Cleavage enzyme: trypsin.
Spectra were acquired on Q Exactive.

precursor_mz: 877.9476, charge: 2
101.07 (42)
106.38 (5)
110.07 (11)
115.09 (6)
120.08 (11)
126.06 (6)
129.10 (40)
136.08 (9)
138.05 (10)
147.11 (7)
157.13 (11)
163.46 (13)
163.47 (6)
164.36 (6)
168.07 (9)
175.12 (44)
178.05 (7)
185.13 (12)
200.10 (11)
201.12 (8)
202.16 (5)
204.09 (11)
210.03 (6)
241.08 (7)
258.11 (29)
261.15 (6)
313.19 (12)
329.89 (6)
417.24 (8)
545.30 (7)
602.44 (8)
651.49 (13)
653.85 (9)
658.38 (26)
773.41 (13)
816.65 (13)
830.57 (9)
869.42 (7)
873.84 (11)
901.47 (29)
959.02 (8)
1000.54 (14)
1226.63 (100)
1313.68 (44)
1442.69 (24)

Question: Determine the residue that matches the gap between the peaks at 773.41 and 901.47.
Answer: Gap: 128.06 | Match: glutamine (Q) | Residue mass: 128.06

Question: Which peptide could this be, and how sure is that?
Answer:
1. LAQESPEVQDLQLER (high, 99%)

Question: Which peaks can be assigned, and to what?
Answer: 1226.63 = y10; 175.12 = y1; 1313.68 = y11; 101.07 = immonium Q; 258.11 = QE internal; 901.47 = y7; 658.38 = y5; 1442.69 = y12; 1000.54 = y8; 773.41 = y6; 313.19 = b3; 185.13 = b2; 200.10 = AQ internal; 157.13 = a2; 417.24 = y3; 869.42 = precursor-NH3++; 545.30 = y4